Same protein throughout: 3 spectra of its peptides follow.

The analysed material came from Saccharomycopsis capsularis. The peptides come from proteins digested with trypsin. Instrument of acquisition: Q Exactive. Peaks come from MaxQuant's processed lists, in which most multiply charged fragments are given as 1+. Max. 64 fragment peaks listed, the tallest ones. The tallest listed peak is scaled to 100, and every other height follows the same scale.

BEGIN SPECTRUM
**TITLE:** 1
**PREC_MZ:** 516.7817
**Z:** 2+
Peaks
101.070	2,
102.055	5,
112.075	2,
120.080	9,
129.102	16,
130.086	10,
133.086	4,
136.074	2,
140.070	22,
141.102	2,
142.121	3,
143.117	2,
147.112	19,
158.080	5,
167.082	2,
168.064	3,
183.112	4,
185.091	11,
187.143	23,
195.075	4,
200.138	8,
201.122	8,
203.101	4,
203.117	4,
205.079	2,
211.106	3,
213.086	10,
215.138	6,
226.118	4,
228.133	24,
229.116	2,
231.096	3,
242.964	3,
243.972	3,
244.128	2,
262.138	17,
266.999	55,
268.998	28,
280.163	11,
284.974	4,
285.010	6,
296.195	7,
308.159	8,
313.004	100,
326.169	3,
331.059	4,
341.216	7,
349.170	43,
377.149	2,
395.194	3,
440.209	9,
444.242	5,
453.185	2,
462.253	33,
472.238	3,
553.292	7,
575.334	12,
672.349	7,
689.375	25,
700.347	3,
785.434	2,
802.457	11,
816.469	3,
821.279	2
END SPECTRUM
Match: ETLNILSDK - 99%
Fragment assignments: y1+ (147.112), y2+ (262.138), y3+ (349.170), y4+ (462.253), y5+ (575.334), y6+ (689.375), y7+ (802.457), b2+ (231.096), y1-H2O+ (129.102), y1-NH3+ (130.086), y2-H2O+ (244.128), y4-H2O+ (444.242), y6-NH3+ (672.349), y7-NH3+ (785.434), b2-H2O+ (213.086), b3-H2O+ (326.169), b4-H2O+ (440.209), b5-H2O+ (553.292), a1+ (102.055), a2+ (203.101), int. LNI (341.216)

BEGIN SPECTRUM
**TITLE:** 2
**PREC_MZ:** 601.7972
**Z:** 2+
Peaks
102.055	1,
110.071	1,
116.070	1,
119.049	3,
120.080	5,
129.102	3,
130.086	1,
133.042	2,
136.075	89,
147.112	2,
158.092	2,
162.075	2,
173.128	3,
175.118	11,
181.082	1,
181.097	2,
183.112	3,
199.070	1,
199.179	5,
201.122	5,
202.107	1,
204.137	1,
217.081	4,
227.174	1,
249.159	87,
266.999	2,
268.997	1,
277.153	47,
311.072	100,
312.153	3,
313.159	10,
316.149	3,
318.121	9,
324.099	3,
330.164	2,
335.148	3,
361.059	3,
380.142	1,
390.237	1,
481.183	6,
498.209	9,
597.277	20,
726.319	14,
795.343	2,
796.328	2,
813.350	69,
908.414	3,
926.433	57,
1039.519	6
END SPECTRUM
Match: YLISEVYC[+57.0215]R - 99%
Fragment assignments: y1+ (175.118), y2+ (335.148), y3+ (498.209), y4+ (597.277), y5+ (726.319), y6+ (813.350), y7+ (926.433), y8+ (1039.519), b2+ (277.153), b3+ (390.237), y1-NH3+ (158.092), y2-NH3+ (318.121), y3-NH3+ (481.183), y6-H2O+ (795.343), y6-NH3+ (796.328), a2+ (249.159), int. IS-CO (173.128), int. IS-H2O (183.112), int. SE-H2O (199.070), int. LI-CO (199.179), int. IS (201.122), int. SE (217.081), int. LI (227.174), int. ISE-H2O (312.153), int. SEV (316.149), int. YC[+57.0215] (324.099), int. ISE (330.164), Imm-E (102.055), Imm-C(cam) (133.042), Imm-Y (136.075)

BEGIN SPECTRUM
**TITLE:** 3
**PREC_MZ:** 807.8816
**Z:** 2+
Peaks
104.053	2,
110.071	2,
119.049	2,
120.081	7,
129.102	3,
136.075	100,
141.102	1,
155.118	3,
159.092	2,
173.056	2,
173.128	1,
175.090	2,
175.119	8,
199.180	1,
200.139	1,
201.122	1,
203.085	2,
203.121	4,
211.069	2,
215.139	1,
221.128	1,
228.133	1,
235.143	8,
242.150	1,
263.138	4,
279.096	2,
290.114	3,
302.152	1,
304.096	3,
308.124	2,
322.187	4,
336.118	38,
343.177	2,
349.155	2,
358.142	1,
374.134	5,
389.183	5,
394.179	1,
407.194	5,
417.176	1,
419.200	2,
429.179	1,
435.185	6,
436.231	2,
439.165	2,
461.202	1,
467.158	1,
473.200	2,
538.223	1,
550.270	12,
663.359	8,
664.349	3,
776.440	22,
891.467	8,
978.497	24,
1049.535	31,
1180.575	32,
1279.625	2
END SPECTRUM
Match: GDYVMASDLLNNFR - 99%
Fragment assignments: y1+ (175.119), y2+ (322.187), y3+ (436.231), y4+ (550.270), y5+ (663.359), y6+ (776.440), y7+ (891.467), y8+ (978.497), y9+ (1049.535), y10+ (1180.575), b2+ (173.056), b3+ (336.118), b4+ (435.185), y3-NH3+ (419.200), b4-H2O+ (417.176), a3+ (308.124), a4+ (407.194), int. MA-CO (175.090), int. LN-CO (200.139), int. MA (203.085), int. LN (228.133), int. YV-CO (235.143), int. YV (263.138), int. DY (279.096), int. MAS (290.114), int. VMA (302.152), int. VMAS (389.183), int. YVM (394.179), Imm-M (104.053), Imm-F (120.081), Imm-Y (136.075)

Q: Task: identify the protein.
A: Eukaryotic translation initiation factor 3 subunit E (INT6, A0AAV5QUE9, Saccharomycopsis crataegensis).

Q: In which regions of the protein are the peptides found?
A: ETLNILSDK (105-113), GDYVMASDLLNNFR (155-168), YLISEVYCR (357-365).

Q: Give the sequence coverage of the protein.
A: A total of 32 of 450 residues (7%).